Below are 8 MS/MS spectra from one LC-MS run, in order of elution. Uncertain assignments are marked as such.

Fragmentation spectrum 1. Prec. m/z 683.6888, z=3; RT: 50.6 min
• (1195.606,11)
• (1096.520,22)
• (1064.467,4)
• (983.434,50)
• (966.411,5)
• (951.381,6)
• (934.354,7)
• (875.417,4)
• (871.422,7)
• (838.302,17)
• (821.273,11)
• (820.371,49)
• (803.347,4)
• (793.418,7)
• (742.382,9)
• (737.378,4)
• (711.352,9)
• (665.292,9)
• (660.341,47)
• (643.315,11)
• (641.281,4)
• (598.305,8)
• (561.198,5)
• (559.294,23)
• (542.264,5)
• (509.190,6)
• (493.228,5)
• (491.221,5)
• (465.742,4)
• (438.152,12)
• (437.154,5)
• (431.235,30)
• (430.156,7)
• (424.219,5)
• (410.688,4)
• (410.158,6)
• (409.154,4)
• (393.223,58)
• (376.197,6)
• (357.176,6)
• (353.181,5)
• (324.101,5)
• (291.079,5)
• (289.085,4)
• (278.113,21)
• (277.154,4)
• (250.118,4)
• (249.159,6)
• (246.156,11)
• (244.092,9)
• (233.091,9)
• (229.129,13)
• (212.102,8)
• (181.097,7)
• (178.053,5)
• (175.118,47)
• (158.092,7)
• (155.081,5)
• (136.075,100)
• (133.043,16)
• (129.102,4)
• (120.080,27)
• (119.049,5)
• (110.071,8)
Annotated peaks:
- 110.071: H immonium
- 155.081: b2
- 598.305: y10(2+)
- 643.315: y5
- 737.378: b8-H2O
- 742.382: y6
- 871.422: y7
- 1195.606: y10
Peptide: PGITLGDTVPNLEVETTHK[Formyl]
Certainty: very low
Measured neutral mass: 2048.045 Da

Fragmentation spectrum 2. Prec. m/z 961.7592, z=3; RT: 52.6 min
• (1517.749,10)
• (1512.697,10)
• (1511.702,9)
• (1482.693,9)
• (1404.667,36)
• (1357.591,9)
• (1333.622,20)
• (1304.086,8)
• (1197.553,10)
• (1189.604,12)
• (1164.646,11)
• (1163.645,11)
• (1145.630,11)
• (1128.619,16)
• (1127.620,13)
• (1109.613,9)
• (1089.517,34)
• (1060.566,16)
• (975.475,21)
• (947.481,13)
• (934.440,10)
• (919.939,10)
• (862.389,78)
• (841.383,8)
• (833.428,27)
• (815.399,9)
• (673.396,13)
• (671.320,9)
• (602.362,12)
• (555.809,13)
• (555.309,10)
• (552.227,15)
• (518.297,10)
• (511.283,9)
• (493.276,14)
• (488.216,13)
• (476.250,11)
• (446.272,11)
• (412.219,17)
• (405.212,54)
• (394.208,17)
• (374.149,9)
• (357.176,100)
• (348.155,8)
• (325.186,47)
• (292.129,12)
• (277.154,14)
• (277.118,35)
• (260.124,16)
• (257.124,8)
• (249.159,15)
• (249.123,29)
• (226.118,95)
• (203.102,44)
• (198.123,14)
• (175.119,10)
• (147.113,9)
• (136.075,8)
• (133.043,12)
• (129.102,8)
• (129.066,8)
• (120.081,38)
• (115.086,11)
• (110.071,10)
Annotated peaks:
- 110.071: H immonium
- 120.081: F immonium
- 133.043: C(cam) immonium
- 175.119: y1
- 249.123: a2
- 277.118: b2
- 348.155: b3
- 446.272: y4
- 602.362: y6
- 673.396: y7
- 833.428: y8
- 1304.086: y23(2+)
Peptide: FEAGQM[Oxidation]EVW[Dioxidation]DHTSNELQC[Carbamidomethyl]AGVTVAR
Certainty: very low
Measured neutral mass: 2882.256 Da

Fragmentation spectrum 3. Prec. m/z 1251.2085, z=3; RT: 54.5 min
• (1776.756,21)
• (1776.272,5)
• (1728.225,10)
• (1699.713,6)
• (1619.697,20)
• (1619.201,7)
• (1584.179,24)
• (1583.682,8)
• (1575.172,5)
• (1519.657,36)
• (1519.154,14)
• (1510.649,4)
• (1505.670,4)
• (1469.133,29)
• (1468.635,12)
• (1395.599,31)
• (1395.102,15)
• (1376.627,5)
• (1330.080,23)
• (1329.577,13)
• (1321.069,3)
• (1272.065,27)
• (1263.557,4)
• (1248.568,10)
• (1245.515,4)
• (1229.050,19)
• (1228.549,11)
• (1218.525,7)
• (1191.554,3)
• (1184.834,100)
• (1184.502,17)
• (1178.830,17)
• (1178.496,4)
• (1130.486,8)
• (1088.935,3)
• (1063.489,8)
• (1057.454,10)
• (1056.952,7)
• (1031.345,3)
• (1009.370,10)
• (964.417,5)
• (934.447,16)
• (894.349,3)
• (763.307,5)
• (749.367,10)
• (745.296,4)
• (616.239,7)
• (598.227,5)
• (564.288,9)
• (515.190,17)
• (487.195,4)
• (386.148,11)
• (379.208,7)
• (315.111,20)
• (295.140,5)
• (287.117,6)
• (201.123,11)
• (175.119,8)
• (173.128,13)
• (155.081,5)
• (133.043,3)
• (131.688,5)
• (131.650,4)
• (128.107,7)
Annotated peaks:
- 133.043: C(cam) immonium
- 173.128: a2
- 175.119: y1
- 201.123: b2
- 315.111: int(PGC[Carbamidomethyl])
- 379.208: y3
- 386.148: int(PGC[Carbamidomethyl]A)
- 515.190: int(PGC[Carbamidomethyl]AE)
- 564.288: y5
- 616.239: int(PGC[Carbamidomethyl]AET)
- 749.367: y7
- 934.447: y9
- 964.417: y18(2+)
- 1056.952: y20(2+)
- 1057.454: y20(2+) M+1
- 1063.489: y10
- 1130.486: y21(2+)
- 1184.502: y33(3+)
- 1191.554: y11
- 1228.549: y23(2+)
- 1229.050: y23(2+) M+1
- 1248.568: y12
- 1263.557: y24-NH3(2+)
- 1272.065: y24(2+)
- 1321.069: y25-NH3(2+)
- 1329.577: y25(2+)
- 1330.080: y25(2+) M+1
- 1376.627: y13
- 1395.102: y26(2+)
- 1395.599: y26(2+) M+1
- 1468.635: y27(2+)
- 1469.133: y27(2+) M+1
- 1519.154: y28(2+)
- 1519.657: y28(2+) M+1
- 1575.172: y29-NH3(2+)
- 1583.682: y29(2+)
- 1584.179: y29(2+) M+1
- 1619.201: y30(2+)
- 1619.697: y30(2+) M+1
Peptide: VTPGC[Carbamidomethyl]AETFMDSPVFGQGQSQEQGQEGQGQGQGFR, carrying a sodium ion in place of a proton (+21.982 Da) at an undetermined site
Certainty: fairly high
Measured neutral mass: 3750.604 Da

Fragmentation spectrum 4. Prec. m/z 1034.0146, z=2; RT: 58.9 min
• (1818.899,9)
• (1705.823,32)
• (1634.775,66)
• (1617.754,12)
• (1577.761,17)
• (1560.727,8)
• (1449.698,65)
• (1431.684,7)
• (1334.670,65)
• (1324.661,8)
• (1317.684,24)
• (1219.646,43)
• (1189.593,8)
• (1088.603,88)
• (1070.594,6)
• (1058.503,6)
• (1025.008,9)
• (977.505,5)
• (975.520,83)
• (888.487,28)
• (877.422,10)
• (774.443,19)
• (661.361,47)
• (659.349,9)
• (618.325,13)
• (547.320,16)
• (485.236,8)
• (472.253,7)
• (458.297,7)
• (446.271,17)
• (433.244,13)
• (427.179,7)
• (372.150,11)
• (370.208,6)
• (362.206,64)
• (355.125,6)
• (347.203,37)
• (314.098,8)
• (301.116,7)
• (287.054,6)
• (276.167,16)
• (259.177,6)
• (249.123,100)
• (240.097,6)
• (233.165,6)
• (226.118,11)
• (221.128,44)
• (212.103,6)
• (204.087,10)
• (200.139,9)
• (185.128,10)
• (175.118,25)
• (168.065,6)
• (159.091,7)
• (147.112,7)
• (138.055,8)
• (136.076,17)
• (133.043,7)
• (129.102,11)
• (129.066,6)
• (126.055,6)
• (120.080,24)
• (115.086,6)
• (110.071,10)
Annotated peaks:
- 120.080: F immonium
- 129.066: int(AG)
- 175.118: y1
- 185.128: int(LA)
- 221.128: a2
- 249.123: b2
- 276.167: y2
- 301.116: int(GQD)
- 347.203: y3
- 362.206: b3
- 370.208: int(LAGQ)
- 372.150: int(AGQD)
- 433.244: b4
- 446.271: y4
- 472.253: b5-H2O
- 547.320: y5
- 618.325: b6
- 661.361: y6
- 774.443: y7
- 888.487: y8
- 975.520: y9
- 1025.008: precursor-H2O(2+)
- 1070.594: y10-H2O
- 1088.603: y10
- 1219.646: y11
- 1334.670: y12
- 1431.684: y13-H2O
- 1449.698: y13
- 1560.727: y14-NH3
- 1577.761: y14
- 1617.754: y15-NH3
- 1634.775: y15
- 1705.823: y16
- 1818.899: y17
Peptide: TFLAGQDN[Deamidated]MLSNINTVATR
Certainty: high
Measured neutral mass: 2066.015 Da

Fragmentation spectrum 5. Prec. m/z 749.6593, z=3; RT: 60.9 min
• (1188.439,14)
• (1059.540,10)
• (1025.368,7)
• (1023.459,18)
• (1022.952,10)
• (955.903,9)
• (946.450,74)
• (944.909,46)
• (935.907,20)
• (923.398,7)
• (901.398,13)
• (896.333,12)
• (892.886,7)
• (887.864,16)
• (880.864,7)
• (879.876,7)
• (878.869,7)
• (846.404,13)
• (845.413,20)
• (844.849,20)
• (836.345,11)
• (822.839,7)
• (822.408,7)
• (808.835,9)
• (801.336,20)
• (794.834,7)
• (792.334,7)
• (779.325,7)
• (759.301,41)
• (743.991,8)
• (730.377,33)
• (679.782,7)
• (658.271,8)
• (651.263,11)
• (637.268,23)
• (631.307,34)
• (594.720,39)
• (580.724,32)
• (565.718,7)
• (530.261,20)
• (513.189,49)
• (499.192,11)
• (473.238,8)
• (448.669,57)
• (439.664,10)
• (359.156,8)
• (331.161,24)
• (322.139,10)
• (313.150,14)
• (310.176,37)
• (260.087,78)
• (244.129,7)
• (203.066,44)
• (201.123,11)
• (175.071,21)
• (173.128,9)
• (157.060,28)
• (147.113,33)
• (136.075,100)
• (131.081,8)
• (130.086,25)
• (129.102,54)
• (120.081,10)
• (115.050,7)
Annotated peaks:
- 129.102: y1-H2O
- 130.086: y1-NH3
- 136.075: Y immonium
- 147.113: y1
- 173.128: int(SL-CO)
- 175.071: a2
- 201.123: int(SL)
- 203.066: b2
- 244.129: int(GVS)
- 260.087: b3
- 310.176: y2
- 322.139: int(TGY)
- 331.161: a4
- 359.156: b4
- 473.238: y3
- 530.261: y4
- 631.307: y5
- 730.377: y6
- 743.991: precursor-NH3(3+)
- 792.334: y13-H2O(2+)
- 801.336: y13(2+)
- 836.345: y14-NH3(2+)
- 844.849: y14(2+)
- 845.413: y7
- 892.886: y15-NH3(2+)
- 896.333: b9
- 901.398: y15(2+)
- 935.907: y16-H2O(2+)
- 944.909: y16(2+)
- 946.450: y8
- 1022.952: y18(2+)
- 1023.459: y18(2+) M+1
- 1025.368: b10
- 1059.540: y9
- 1188.439: b11
Peptide: SDGVSLSPDEYITDVTGYYK with a calcium ion in place of two protons (+37.947 Da); the site is not settled
Certainty: fairly high
Measured neutral mass: 2245.956 Da

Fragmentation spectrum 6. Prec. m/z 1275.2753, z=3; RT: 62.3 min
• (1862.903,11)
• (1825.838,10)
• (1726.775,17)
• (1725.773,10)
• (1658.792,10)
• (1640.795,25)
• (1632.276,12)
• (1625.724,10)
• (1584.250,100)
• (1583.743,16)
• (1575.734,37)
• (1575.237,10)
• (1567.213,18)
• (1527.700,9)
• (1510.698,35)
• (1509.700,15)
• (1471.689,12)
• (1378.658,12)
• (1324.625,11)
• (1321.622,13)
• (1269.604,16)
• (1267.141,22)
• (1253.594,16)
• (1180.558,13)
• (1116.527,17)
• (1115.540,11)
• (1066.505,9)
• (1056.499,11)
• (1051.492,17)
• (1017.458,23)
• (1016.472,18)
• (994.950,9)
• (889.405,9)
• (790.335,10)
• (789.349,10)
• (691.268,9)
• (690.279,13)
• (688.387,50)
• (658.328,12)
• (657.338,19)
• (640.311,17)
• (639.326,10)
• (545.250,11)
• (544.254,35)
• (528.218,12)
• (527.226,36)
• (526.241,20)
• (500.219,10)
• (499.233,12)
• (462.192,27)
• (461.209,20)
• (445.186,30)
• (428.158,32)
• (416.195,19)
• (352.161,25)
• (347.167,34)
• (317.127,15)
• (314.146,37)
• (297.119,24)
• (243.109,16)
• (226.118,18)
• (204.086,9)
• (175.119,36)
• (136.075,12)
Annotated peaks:
- 136.075: Y immonium
- 175.119: y1
- 226.118: int(PQ)
- 243.109: b2
- 297.119: b3-NH3
- 314.146: b3
- 317.127: int(NAM)
- 347.167: y3
- 416.195: int(NAMV)
- 428.158: b4-NH3
- 445.186: b4
- 462.192: y4
- 526.241: b5-H2O
- 527.226: b5-NH3
- 544.254: b5
- 639.326: b6-H2O
- 640.311: b6-NH3
- 657.338: b6
- 691.268: y6
- 790.335: y7
- 889.405: y8
- 994.950: y18(2+)
- 1017.458: y9
- 1051.492: y19(2+)
- 1116.527: y10
- 1253.594: b11
- 1269.604: precursor-NH3(3+)
- 1321.622: y25(2+)
- 1324.625: y12
- 1378.658: y26(2+)
- 1471.689: y27(2+)
- 1510.698: y14
- 1575.237: y29-H2O(2+)
- 1575.734: y29-NH3(2+)
- 1584.250: y29(2+)
- 1625.724: y15
- 1632.276: y30-NH3(2+)
- 1640.795: y30(2+)
- 1726.775: y16
- 1825.838: y17
Peptide: QNAMVLPQWNANANAVLYVTDGEAHVQVVNDN[Deamidated]GDR
Certainty: fairly high
Competing matches: QNAMVLPQWNANANAVLYVTDGEAHVQVVN[Deamidated]DNGDR (very low)
The site of the modification is ambiguous.
Measured neutral mass: 3822.804 Da

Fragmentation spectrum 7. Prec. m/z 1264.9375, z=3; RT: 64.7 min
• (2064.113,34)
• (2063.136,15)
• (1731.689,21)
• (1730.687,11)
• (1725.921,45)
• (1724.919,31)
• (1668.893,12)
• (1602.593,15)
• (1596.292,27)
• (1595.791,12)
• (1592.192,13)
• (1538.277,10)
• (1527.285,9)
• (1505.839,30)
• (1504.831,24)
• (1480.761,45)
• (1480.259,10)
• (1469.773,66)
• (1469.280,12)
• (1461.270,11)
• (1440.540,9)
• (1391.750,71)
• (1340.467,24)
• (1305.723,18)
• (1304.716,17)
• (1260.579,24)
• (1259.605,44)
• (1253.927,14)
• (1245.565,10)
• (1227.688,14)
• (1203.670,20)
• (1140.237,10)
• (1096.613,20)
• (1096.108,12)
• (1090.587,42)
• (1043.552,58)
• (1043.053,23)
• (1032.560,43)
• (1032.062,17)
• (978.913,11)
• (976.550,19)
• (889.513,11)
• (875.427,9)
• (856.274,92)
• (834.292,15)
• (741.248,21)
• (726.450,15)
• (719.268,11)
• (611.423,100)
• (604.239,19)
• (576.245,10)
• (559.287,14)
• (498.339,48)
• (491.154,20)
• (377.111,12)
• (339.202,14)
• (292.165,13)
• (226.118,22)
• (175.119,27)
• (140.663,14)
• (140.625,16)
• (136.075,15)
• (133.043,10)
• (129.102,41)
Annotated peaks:
- 133.043: a1
- 136.075: Y immonium
- 175.119: y1
- 226.118: int(PQ)
- 292.165: int(YK)
- 339.202: int(PQL)
- 377.111: b3
- 491.154: b4
- 498.339: y4
- 559.287: int(PQLGY)
- 576.245: a5
- 604.239: b5
- 611.423: y5
- 726.450: y6
- 741.248: b6
- 856.274: b7
- 889.513: y7
- 976.550: y8
- 1032.062: y18(2+)
- 1090.587: y9
- 1096.108: y19(2+)
- 1096.613: y19(2+) M+1
- 1203.670: y10
- 1304.716: y11
- 1305.723: y11 M+1
- 1340.467: b12
- 1391.750: y12
- 1469.280: y26(2+)
- 1504.831: y13
- 1505.839: y13 M+1
- 1602.593: b14
- 1724.919: y15
- 1725.921: y15 M+1
- 1730.687: b15
- 1731.689: b15 M+1
Peptide: C[Carbamidomethyl]TDNLDDPSNADVYKPQLGYISTLNSYDLPILR with a sodium ion in place of a proton (+21.982 Da) (unlocalised)
Certainty: fairly high
Measured neutral mass: 3791.791 Da

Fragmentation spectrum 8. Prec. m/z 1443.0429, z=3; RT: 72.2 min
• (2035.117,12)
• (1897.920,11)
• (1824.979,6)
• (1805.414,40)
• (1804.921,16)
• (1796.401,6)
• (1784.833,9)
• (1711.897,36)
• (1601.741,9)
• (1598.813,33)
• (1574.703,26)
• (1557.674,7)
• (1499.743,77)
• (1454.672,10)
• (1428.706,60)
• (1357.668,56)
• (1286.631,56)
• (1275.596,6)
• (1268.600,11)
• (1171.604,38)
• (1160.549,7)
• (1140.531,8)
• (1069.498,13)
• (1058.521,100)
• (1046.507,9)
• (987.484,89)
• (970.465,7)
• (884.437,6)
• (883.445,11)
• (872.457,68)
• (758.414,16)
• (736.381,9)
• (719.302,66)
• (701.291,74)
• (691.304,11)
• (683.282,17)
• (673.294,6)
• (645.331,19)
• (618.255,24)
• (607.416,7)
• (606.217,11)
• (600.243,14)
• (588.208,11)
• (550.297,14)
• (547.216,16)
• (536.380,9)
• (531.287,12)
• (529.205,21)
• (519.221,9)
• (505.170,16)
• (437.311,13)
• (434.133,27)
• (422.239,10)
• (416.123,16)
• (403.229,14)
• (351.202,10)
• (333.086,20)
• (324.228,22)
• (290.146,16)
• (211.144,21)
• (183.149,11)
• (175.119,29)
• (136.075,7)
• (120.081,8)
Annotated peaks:
- 120.081: F immonium
- 136.075: Y immonium
- 175.119: y1
- 183.149: int(PL-CO)
- 211.144: int(PL)
- 290.146: y2
- 324.228: int(PLI)
- 333.086: b3
- 351.202: int(PPGV)
- 403.229: y3
- 416.123: b4-H2O
- 422.239: int(PPGVA)
- 434.133: b4
- 437.311: int(PLIL)
- 519.221: a5
- 529.205: b5-H2O
- 531.287: y4
- 536.380: int(PLILV)
- 547.216: b5
- 550.297: int(PPGVAQ)
- 600.243: b6-H2O
- 607.416: int(PLILVA)
- 618.255: b6
- 645.331: y5
- 691.304: a7
- 701.291: b7-H2O
- 719.302: b7
- 758.414: y6
- 872.457: y7
- 970.465: y8-NH3
- 987.484: y8
- 1058.521: y9
- 1069.498: b11
- 1140.531: b12
- 1171.604: y10
- 1268.600: b13
- 1286.631: y11
- 1357.668: y12
- 1428.706: y13
- 1454.672: b14
- 1499.743: y14
- 1598.813: y15
- 1601.741: b15
- 1711.897: y16
- 1796.401: y33-NH3(2+)
- 1804.921: y33(2+)
- 1805.414: y33(2+) M+1
- 1824.979: y17
- 2035.117: y19
Peptide: C[Carbamidomethyl]GDTIATPPGVAQWFYNNGNEPLILVAAADIAN[Deamidated]NLNQLDR
Certainty: high
Measured neutral mass: 4326.107 Da

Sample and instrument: Peptides were generated by digestion with trypsin. The peptide ions were fragmented by HCD; the mass spectrometer was Orbitrap Exploris 480.